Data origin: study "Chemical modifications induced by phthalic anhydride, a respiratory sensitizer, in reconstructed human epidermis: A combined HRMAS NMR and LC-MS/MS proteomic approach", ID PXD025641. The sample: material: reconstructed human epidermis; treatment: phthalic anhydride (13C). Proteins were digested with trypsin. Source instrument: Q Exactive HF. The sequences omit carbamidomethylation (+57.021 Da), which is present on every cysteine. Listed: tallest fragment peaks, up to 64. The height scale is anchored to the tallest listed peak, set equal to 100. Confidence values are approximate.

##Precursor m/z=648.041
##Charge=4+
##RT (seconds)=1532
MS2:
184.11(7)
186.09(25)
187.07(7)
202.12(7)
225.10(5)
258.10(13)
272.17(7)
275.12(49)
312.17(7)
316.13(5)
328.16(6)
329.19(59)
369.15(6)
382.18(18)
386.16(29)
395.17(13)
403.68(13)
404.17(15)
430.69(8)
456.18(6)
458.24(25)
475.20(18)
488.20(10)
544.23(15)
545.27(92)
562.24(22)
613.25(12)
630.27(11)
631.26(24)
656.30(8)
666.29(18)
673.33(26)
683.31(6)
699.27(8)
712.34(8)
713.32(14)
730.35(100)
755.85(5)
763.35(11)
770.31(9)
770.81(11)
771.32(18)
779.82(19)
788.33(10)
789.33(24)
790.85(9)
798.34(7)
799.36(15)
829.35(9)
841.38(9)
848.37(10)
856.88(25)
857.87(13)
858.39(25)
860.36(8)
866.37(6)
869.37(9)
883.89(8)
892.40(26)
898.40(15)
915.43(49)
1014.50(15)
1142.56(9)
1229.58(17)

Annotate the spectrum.
- 186.09: GQ internal
- 187.07: AD internal
- 225.10: HS internal
- 272.17: y2
- 275.12: b2
- 312.17: y3-NH3
- 316.13: b6-H2O++
- 328.16: y6-H2O++
- 329.19: y3
- 369.15: SSGH internal
- 386.16: b3-H2O
- 395.17: b7-NH3++
- 403.68: b7++
- 404.17: b3
- 430.69: b8-NH3++
- 458.24: y4
- 475.20: b4
- 488.20: b9-NH3++
- 544.23: b5-H2O
- 545.27: y5
- 562.24: b5
- 631.26: b6-H2O
- 656.30: y6-NH3
- 673.33: y6
- 712.34: y14++
- 713.32: y7-NH3
- 730.35: y7
- 755.85: y15++
- 779.82: b15-NH3++
- 788.33: b15++
- 789.33: b7-NH3
- 790.85: y16-NH3++
- 799.36: y16++
- 829.35: b16-NH3++
- 841.38: y8-NH3
- 848.37: y17-NH3++
- 856.88: y17++
- 860.36: b8-NH3
- 866.37: b17++
- 883.89: y18-NH3++
- 892.40: y18++
- 898.40: y9-NH3
- 915.43: y9
- 1014.50: y10
- 1142.56: y11
- 1229.58: y12

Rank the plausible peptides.
HHEASSR[Deamidated]ADSSGHSQVGQGQSEGPR
How sure: 90%

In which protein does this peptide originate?
Filaggrin (FLG, P20930), residues 2534 to 2558.

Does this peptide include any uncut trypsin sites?
No missed sites.

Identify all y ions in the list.
y2, y3, y4, y5, y6, y7, y9, y10, y11, y12, y14, y15, y16, y17 and y18.